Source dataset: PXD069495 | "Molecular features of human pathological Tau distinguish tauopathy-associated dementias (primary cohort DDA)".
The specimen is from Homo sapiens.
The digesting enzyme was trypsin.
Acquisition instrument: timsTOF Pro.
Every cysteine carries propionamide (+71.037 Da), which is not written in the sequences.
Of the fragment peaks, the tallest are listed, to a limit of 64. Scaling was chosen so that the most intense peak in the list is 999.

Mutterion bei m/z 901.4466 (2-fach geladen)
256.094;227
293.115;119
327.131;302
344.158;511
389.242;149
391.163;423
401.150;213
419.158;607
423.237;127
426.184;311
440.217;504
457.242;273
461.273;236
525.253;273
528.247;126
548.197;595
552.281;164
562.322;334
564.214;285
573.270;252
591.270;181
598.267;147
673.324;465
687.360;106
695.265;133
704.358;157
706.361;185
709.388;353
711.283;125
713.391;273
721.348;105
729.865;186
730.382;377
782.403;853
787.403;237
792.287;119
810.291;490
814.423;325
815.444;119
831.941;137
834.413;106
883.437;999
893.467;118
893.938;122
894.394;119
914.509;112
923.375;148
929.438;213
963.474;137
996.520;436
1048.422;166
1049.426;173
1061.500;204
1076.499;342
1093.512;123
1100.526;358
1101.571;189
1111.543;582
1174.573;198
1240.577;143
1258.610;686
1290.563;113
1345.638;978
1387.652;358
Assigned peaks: b3-NH3 at 327.131 | b3 at 344.158 | y3 at 423.237 | b4-NH3 at 440.217 | b4 at 457.242 | y4 at 552.281 | y11^2 at 673.324 | y12-NH3^2 at 721.348 | y12^2 at 729.865 | y6 at 814.423 | y7 at 929.438 | y8 at 1076.499 | y11 at 1345.638
Peptide: GR[Deamidated]ELPTAFDYVEFTR [90%]
Modified residues: citrullination on R2
Elemental formula: C82H120N20O26
Calculated monoisotopic mass: 1800.8683 Da
Intensity explained: 25%
Backbone bonds with an ion: 7 of 14
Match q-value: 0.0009
Protein match: Spectrin alpha chain, non-erythrocytic 1 (SPTAN1, Q13813)
Observed mass: 1800.879 Da